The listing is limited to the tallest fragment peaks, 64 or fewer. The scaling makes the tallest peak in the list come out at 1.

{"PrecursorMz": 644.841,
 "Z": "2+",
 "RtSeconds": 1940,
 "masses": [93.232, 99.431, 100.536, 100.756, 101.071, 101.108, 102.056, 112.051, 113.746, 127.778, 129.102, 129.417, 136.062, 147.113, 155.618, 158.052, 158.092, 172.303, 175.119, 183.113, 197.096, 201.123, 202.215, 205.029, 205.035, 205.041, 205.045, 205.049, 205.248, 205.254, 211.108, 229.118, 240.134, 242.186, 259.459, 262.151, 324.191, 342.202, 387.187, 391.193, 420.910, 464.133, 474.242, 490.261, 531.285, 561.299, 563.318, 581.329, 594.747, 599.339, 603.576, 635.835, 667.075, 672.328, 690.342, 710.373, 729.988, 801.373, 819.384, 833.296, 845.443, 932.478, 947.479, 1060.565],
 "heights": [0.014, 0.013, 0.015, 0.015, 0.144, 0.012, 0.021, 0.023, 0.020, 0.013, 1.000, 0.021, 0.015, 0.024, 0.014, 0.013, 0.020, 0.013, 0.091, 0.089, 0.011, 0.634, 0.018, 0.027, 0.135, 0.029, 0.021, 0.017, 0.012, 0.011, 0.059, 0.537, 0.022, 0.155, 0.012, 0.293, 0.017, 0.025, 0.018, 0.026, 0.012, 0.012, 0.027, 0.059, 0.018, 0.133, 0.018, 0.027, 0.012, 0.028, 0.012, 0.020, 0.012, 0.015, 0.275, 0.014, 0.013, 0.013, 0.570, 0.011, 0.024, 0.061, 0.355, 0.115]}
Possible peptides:
1. EVIKEEAVESR, probability 0.99
Elemental formula: C54H93N15O21
Observed mass: 1287.667 Da
Order taken from the database: E1-V2
Peak identities: {"101.108": "imm. K", "102.056": "a1", "158.092": "y1-NH3", "175.119": "y1", "201.123": "a2", "211.108": "b2-H2O", "229.118": "b2", "242.186": "internal-IK", "262.151": "y2", "324.191": "b3-H2O", "342.202": "b3", "387.187": "internal-KEE", "391.193": "y3", "474.242": "y8^2", "490.261": "y4", "561.299": "y5", "581.329": "b5-H2O", "599.339": "b5", "635.835": "precursor-H2O^2", "672.328": "y6-H2O", "690.342": "y6", "710.373": "b6-H2O", "801.373": "y7-H2O", "819.384": "y7", "947.479": "y8", "1060.565": "y9"}

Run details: The peptides come from proteins digested with trypsin. Measurements were performed with Q Exactive as the instrument.